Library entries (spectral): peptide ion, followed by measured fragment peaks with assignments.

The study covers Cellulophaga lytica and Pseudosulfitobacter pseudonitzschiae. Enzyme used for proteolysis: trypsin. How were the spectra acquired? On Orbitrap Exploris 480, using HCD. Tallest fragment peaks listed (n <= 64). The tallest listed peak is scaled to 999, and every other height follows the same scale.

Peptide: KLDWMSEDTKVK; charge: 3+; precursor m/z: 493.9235
1005.438; 48 (b8) | 937.465; 170 (y8)
806.426; 999 (y7) | 788.412; 119 (y7-H2O)
771.390; 50 | 761.363; 99 (b6)
743.357; 90 (b6-H2O) | 741.464; 66
729.396; 67 | 719.393; 391 (y6)
701.386; 100 (y6-H2O) | 676.333; 107 (y11++)
674.337; 229 (b5) | 667.329; 55 (b11++)
660.322; 144 | 646.337; 64 (a5)
619.792; 82 (y10++) | 590.351; 630 (y5)
586.331; 142 | 573.292; 54
572.340; 48 (y5-H2O) | 561.251; 59
559.287; 130 | 555.280; 58
545.278; 57 | 543.299; 213 (b4)
526.269; 81 (b4-NH3) | 515.297; 82 (a4)
488.250; 111 (parent-NH3+++) | 484.765; 82
475.324; 306 (y4) | 444.247; 133 (DTKV internal)
433.156; 143 (DWM internal) | 426.236; 55
415.198; 73 (LDW internal) | 403.716; 172 (y7++)
374.282; 101 (y3) | 357.215; 151 (b3)
351.196; 139 (y6-H2O++) | 345.178; 59 (DTK internal)
339.203; 53 (b3-H2O) | 332.110; 53 (SED internal)
329.218; 50 (a3) | 302.114; 181 (DW internal)
299.671; 598 | 295.680; 79 (y5++)
291.158; 478 | 282.644; 142
274.121; 122 (DW-CO internal) | 258.153; 53
246.182; 129 (y2) | 238.165; 153 (y4++)
230.150; 95 (TK internal) | 217.137; 70
217.082; 98 (SE internal) | 197.165; 49
189.087; 104 (SE-CO internal) | 159.092; 145 (imm. W)
147.113; 157 (y1) | 130.086; 95 (y1-NH3)
130.065; 146 | 129.102; 774 (y1-H2O)
104.053; 318 (imm. M) | 102.055; 210 (imm. E)
P(correct): 0.99

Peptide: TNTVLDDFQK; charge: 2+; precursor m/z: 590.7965
993.583; 59 | 965.495; 480 (y8)
919.386; 58 | 901.475; 113
880.496; 212 | 879.497; 69
864.448; 417 (y7) | 863.477; 78
862.482; 52 | 788.347; 45
765.377; 999 (y6) | 748.347; 39 (y6-NH3)
729.431; 57 | 673.313; 44
665.408; 82 | 664.411; 47
652.294; 352 (y5) | 581.799; 86
573.287; 47 | 554.806; 58
552.323; 89 | 551.333; 70
537.268; 175 (y4) | 531.267; 70 (y9-H2O++)
497.299; 123 | 488.286; 68
463.217; 39 | 422.240; 155 (y3)
404.251; 53 | 398.205; 88 (b4-H2O)
371.194; 94 | 370.210; 54
353.182; 98 | 344.146; 66 (LDD internal)
327.169; 54 | 317.146; 206 (b3)
299.135; 251 (b3-H2O) | 275.172; 96 (y2)
258.144; 125 (y2-NH3) | 257.164; 47
251.103; 158 | 240.134; 55
228.134; 53 | 216.098; 512 (b2)
201.123; 94 (TV internal) | 199.071; 72 (b2-NH3)
198.087; 46 (b2-H2O) | 188.104; 87 (a2)
187.071; 89 | 183.113; 64 (TV-H2O internal)
181.062; 39 | 173.128; 80 (TV-CO internal)
172.071; 39 | 171.076; 65
159.077; 62 | 155.118; 43
147.113; 176 (y1) | 141.066; 56
136.076; 118 | 130.086; 96 (y1-NH3)
129.102; 255 (y1-H2O) | 129.066; 114
120.081; 243 (imm. F) | 110.071; 52
P(correct): 0.99

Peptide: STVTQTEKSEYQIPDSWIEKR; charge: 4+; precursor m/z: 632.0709
1208.578; 39 | 1194.560; 65
1143.617; 69 (y9) | 1096.511; 60
1095.521; 157 | 1066.509; 40
1033.587; 38 | 1030.533; 999 (y8)
1005.004; 55 (y16++) | 980.508; 41
967.441; 37 | 951.505; 53
933.482; 114 (y7) | 920.516; 82
867.414; 91 | 866.381; 81
839.878; 41 | 818.454; 172 (y6)
796.382; 59 | 779.730; 48 (y19+++)
746.710; 76 (y18+++) | 734.393; 52
731.420; 52 (y5) | 707.352; 43
636.302; 42 | 627.825; 58 (y10-NH3++)
623.323; 42 | 606.337; 96
597.789; 38 | 596.815; 77
581.292; 47 | 572.312; 99 (y9++)
548.249; 65 | 545.347; 96 (y4)
515.770; 624 (y8++) | 506.766; 49 (y8-H2O++)
432.257; 65 (y3) | 409.729; 86 (y6++)
379.209; 78 | 303.214; 86 (y2)
300.118; 39 (PDS internal) | 292.129; 66 (YQ internal)
284.125; 61 | 270.145; 156 (b3-H2O)
242.150; 37 (QI internal) | 230.114; 129 (TQ internal)
213.087; 77 (PD internal) | 201.123; 74 (TV internal)
189.087; 222 (b2) | 181.098; 51
175.119; 74 (y1) | 173.128; 94 (TV-CO internal)
171.077; 101 (b2-H2O) | 161.092; 201 (a2)
159.092; 39 (imm. W) | 147.113; 36
143.082; 155 | 141.102; 45
136.076; 197 (imm. Y) | 129.102; 151
120.081; 76 | 116.071; 166
114.508; 35 | 101.071; 107 (imm. Q)
P(correct): 0.99

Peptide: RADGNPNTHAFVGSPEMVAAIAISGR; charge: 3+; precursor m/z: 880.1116
1604.849; 137 (y16) | 1457.785; 172 (y15)
1358.711; 594 (y14) | 1301.690; 138 (y13)
1268.665; 528 | 1224.603; 126
1223.591; 107 (b25-H2O++) | 1214.656; 604 (y12)
1155.580; 812 | 1134.900; 138
1080.546; 366 | 1061.537; 104
1060.536; 93 | 1026.538; 544
1019.171; 120 | 1011.994; 187
1011.511; 100 | 988.565; 134 (y10)
976.461; 111 (b19++) | 940.942; 133 (b18++)
913.454; 757 | 911.448; 688
910.950; 283 | 902.428; 109
891.410; 146 (b17++) | 874.110; 191 (parent-H2O+++)
871.453; 145 | 857.534; 141
856.433; 171 | 847.448; 279
826.383; 304 (b8) | 825.886; 186 (b16++)
758.451; 250 (y8) | 756.397; 279
734.372; 249 | 719.366; 107
712.837; 340 (b14++) | 703.830; 347 (b14-H2O++)
698.880; 220 | 687.417; 152 (y7)
669.322; 259 (b13++) | 640.811; 548 (b12++)
626.814; 180 | 607.832; 122 (y12++)
605.330; 279 | 591.276; 818 (b11++)
587.318; 151 | 577.273; 213
572.284; 111 | 517.742; 999 (b10++)
503.746; 92 | 503.296; 113 (y5)
492.245; 124 | 482.224; 542 (b9++)
468.227; 191 | 364.150; 98
348.192; 152 | 277.155; 172
249.160; 315 | 244.129; 214 (VGS internal)
221.128; 109 | 136.076; 233
129.102; 166 | 110.071; 131 (imm. H)
P(correct): 0.99